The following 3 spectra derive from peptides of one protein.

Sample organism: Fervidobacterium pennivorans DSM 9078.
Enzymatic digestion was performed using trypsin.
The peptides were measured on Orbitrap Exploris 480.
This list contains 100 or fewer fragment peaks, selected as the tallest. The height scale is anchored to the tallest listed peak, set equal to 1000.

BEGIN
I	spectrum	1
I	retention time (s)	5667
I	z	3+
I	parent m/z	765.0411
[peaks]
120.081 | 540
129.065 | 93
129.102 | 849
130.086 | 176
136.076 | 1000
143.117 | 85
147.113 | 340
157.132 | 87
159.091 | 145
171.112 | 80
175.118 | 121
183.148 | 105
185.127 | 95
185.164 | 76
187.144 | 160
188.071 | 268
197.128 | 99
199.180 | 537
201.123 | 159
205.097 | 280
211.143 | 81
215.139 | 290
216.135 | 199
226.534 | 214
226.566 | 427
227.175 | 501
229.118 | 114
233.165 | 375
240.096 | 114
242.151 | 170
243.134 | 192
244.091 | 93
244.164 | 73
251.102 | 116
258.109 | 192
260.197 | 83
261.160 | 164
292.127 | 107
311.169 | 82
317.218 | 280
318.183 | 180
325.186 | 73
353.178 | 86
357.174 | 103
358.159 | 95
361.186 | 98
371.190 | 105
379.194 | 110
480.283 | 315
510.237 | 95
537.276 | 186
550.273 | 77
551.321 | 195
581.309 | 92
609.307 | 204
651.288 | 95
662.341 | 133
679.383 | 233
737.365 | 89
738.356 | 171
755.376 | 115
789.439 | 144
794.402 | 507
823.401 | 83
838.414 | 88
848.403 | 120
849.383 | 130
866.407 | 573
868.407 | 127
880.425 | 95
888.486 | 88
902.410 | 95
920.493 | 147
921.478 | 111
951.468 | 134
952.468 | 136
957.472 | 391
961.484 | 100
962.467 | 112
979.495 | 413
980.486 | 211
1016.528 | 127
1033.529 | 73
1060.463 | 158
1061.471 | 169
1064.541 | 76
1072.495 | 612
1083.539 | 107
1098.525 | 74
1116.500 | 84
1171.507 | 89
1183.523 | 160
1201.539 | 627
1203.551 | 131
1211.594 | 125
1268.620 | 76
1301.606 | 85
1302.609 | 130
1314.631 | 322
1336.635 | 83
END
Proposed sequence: SKYMVEQILEDYDQAYGLK, high
Ion assignments: {"y1-H2O": 129.102, "y1-NH3": 130.086, "immonium Y": 136.076, "internal GL-CO": 143.117, "y1": 147.113, "internal GL": 171.112, "internal IL-CO": 199.180, "internal VE-CO": 201.123, "internal LE-CO": 215.139, "b2": 216.135, "internal IL": 227.175, "internal VE": 229.118, "internal EQ-H2O": 240.096, "internal QI": 242.151, "internal LE": 243.134, "internal DQ": 244.091, "internal EQ": 258.109, "y2": 260.197, "internal AYG": 292.127, "y3": 317.218, "internal LED": 358.159, "b3-H2O": 361.186, "internal EQI": 371.190, "b3": 379.194, "y4": 480.283, "b4": 510.237, "y5": 551.321, "a5": 581.309, "b5": 609.307, "y6-NH3": 662.341, "y6": 679.383, "b6": 738.356, "y7": 794.402, "a7": 838.414, "b7-H2O": 848.403, "b7-NH3": 849.383, "b7": 866.407, "y8": 957.472, "b8-H2O": 961.484, "b8-NH3": 962.467, "b8": 979.495, "y9": 1072.495, "y10-H2O": 1183.523, "y10": 1201.539, "y11": 1314.631, "b11": 1336.635}

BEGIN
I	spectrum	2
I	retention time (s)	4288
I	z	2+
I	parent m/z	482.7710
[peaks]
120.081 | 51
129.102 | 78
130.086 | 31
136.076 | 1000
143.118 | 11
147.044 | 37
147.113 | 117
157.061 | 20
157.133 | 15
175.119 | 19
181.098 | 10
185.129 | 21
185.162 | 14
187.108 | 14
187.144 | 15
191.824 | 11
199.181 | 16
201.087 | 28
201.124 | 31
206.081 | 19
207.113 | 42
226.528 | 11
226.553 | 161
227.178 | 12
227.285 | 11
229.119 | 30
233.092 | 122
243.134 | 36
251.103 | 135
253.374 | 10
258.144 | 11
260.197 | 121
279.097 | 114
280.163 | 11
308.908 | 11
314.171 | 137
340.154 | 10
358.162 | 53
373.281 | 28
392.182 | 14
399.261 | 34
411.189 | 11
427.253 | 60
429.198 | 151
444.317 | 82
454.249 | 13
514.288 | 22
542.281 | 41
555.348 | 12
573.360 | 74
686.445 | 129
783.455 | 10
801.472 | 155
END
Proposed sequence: YDLEAIIK, high
Ion assignments: {"y1-H2O": 129.102, "y1-NH3": 130.086, "immonium Y": 136.076, "y1": 147.113, "internal AI-CO": 157.133, "internal AI": 185.129, "internal EA": 201.087, "internal DL-CO": 201.124, "internal DL": 229.119, "internal LE": 243.134, "a2": 251.103, "y2": 260.197, "b2": 279.097, "internal LEA": 314.171, "internal DLE": 358.162, "y3": 373.281, "b3": 392.182, "internal LEAI": 427.253, "internal DLEA": 429.198, "y4": 444.317, "y5-H2O": 555.348, "y5": 573.360, "y6": 686.445, "y7-H2O": 783.455, "y7": 801.472}

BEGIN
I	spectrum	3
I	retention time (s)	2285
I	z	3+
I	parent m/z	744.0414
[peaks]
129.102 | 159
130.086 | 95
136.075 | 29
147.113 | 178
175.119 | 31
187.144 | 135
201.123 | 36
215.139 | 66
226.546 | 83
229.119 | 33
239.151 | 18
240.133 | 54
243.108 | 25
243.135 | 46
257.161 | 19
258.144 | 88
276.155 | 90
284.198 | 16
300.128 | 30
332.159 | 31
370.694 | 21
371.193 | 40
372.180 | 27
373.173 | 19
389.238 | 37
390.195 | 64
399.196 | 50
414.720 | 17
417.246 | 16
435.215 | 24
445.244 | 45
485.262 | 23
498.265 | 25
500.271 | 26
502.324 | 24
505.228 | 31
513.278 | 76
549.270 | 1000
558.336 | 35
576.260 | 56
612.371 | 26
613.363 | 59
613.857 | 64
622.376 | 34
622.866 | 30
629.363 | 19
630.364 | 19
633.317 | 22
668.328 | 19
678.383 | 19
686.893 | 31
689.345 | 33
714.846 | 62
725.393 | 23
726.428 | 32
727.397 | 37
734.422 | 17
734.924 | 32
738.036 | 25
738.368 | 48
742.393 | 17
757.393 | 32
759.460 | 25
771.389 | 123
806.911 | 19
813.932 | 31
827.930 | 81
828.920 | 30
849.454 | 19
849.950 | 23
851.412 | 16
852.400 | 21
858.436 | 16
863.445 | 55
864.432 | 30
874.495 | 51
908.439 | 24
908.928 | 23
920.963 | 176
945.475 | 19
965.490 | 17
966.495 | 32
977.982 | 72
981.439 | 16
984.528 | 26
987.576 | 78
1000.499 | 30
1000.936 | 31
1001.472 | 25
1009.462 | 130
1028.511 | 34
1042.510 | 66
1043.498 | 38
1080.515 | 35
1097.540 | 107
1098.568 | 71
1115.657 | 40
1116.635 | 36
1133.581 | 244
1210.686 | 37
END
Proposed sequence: VEETGRRPGDPAYLIADNEK, high
Ion assignments: {"y1-H2O": 129.102, "y1-NH3": 130.086, "immonium Y": 136.075, "y1": 147.113, "a2": 201.123, "b2": 229.119, "y2-H2O": 258.144, "y2": 276.155, "internal PAY": 332.159, "y3-NH3": 373.173, "y3": 390.195, "b7++": 414.720, "internal PAYL": 445.244, "y4": 505.228, "b10++": 549.270, "y5": 576.260, "internal PAYLIA": 629.363, "b12++": 633.317, "y6": 689.345, "b13++": 714.846, "p-H2O+++": 738.036, "p-NH3+++": 738.368, "b14++": 771.389, "b15++": 827.930, "b16++": 863.445, "b17++": 920.963, "y8": 965.490, "b18++": 977.982, "b19++": 1042.510, "b10-NH3": 1080.515, "b10": 1097.540, "y10": 1133.581}

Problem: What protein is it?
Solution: UDP-glucose 4-epimerase (Ferpe_1485, H9UDG1).

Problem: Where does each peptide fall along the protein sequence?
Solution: SKYMVEQILEDYDQAYGLK (143-161), VEETGRRPGDPAYLIADNEK (275-294), YDLEAIIK (305-312).

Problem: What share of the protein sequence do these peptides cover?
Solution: They account for 47 of the protein's 329 residues (14%).